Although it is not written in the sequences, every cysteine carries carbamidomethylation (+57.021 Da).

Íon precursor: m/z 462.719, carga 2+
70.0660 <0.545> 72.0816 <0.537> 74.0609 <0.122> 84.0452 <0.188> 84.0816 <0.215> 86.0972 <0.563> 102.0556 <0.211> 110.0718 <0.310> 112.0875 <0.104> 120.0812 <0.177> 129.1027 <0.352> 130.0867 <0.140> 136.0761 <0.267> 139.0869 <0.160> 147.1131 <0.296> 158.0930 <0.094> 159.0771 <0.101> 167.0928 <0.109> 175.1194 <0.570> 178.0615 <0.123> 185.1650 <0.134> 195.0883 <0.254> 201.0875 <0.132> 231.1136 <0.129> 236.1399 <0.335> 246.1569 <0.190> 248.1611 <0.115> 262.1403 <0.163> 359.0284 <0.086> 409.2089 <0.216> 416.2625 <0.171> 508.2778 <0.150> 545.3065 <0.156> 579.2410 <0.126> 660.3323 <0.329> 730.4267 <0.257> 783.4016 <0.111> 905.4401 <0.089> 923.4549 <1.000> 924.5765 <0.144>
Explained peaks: {"y1": 147.11, "y2": 262.14, "y3": 409.21, "y4": 508.28, "y1-H2O": 129.10, "y1-NH3": 130.09, "a1": 102.06, "immonium V": 72.08, "immonium E-H2O": 84.05, "immonium K-NH3": 84.08, "immonium F": 120.08}
Proposed peptides:
1. ESAEVFDK | 0.99
Source protein: Multifunctional cyclase-dehydratase-3-O-methyl transferase TcmN (tcmN1, A0ABY3YTA2) | Residues: 149-156 | Protein's organism: Streptomyces rimosus | Observed mass: 923.423 Da

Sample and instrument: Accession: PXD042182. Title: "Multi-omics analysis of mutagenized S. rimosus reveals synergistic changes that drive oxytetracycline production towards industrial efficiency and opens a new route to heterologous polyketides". The material is from Streptomyces rimosus subsp. rimosus. The sample: material: cells. Digested with trypsin. Measured on Q Exactive HF. Peaks come from MaxQuant's processed lists, in which most multiply charged fragments are given as 1+.